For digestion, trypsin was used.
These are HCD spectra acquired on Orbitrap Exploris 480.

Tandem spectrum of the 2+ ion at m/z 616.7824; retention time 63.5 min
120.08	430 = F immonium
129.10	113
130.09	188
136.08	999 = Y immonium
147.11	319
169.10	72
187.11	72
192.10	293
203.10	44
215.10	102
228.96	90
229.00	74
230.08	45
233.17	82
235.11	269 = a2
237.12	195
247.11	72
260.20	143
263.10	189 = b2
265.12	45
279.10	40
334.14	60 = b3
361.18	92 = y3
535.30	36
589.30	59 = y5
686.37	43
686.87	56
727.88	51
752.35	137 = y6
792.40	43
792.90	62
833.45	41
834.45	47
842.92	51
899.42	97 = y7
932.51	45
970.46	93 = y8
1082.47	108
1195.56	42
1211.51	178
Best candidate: DFAFYLDGER
Estimated probability: 99%
PTMs: none
Molecular formula: C57H77N13O18
Explained intensity: 46%
Bond coverage: 5 of 9
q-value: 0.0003
Neutral mass: 1231.550 Da
Stretches of unproven order: D1-F2, L6-D7, G8-R10